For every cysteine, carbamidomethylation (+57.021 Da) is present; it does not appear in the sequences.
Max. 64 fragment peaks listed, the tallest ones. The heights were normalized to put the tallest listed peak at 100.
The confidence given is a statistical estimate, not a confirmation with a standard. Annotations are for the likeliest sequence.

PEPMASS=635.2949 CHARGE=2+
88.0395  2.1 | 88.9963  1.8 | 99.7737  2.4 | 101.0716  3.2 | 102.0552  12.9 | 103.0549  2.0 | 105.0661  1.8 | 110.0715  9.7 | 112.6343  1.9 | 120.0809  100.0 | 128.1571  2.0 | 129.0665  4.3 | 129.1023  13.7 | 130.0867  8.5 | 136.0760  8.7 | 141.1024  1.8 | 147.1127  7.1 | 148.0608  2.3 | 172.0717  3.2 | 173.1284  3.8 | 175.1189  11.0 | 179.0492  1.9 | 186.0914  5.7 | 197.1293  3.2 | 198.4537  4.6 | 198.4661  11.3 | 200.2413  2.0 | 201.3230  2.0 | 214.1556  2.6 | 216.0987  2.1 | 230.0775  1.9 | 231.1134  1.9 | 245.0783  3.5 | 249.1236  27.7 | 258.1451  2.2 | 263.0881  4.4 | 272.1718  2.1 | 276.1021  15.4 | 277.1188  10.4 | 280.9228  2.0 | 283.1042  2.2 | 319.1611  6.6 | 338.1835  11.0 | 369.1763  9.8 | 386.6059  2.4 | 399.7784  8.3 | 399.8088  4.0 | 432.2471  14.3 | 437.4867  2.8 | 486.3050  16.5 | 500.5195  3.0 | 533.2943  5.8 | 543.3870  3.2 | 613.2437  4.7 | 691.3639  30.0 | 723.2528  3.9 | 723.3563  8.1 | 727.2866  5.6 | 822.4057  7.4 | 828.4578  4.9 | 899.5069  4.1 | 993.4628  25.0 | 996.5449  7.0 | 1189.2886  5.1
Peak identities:
147.11 → y1 +K
319.16 → y3 +GD
432.25 → y4 +L
533.29 → y5 +T
691.36 → y7 +GT
822.41 → y8 +M
993.46 → y10 +GN
277.12 → b2 +FE
129.10 → y1-H2O
130.09 → y1-NH3
249.12 → a2
172.07 → int GN
88.04 → imm. D
102.06 → imm. E
120.08 → imm. F
Leading candidate: FEGNMGTTLGDK
Confidence in the match: confident, 99%
Alternative assignments: none found
PTMs: none
Molecular formula: C53H84N14O20S
Calculated mass: 1268.5707 Da
Precursor mass error: +3.6 ppm
Intensity explained: 54%
Bond coverage: 7 of 11
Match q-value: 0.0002
Species: Schistosoma mansoni
Measured neutral mass: 1268.575 Da

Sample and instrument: The sample was obtained from Schistosoma mansoni. Conditions of this sample: material: esophageal fragment; time: adult, 45 days after mouse infection. Digestion protease: trypsin.